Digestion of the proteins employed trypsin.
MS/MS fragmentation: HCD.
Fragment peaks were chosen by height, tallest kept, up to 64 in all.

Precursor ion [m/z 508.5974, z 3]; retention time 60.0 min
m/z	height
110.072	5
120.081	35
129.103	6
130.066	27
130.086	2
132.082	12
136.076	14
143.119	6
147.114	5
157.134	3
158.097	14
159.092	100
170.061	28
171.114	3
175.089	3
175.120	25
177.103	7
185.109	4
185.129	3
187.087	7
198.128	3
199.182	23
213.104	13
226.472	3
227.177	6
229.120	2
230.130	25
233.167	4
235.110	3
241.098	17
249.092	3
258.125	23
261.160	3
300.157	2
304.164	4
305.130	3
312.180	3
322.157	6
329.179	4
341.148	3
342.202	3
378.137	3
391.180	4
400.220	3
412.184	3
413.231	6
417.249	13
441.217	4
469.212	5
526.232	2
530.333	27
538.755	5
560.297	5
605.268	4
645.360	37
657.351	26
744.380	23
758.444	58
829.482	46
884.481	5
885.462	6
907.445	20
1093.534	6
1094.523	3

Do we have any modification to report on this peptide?
No modifications to list.

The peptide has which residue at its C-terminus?
R = arginine.

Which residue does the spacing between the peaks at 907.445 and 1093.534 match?
Gap 186.089: tryptophan (W), residue mass 186.079.

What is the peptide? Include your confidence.
LLGFWYSPFTHR
Conf.: 0.99

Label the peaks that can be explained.
175.12 = y1; 312.18 = y2; 413.23 = y3; 560.30 = y4; 657.35 = y5; 329.18 = y5++; 744.38 = y6; 907.45 = y7; 1093.53 = y8; 227.18 = b2; 538.76 = y8-NH3++; 199.18 = a2; 391.18 = internal GFW; 110.07 = imm. H; 120.08 = imm. F; 136.08 = imm. Y; 159.09 = imm. W
Likely interfering peptide: WALDILER, charge 2, m/z 508.28; its peaks: 258.13 = b2; 304.16 = y2; 417.25 = y3; 530.33 = y4; 645.36 = y5; 758.44 = y6; 829.48 = y7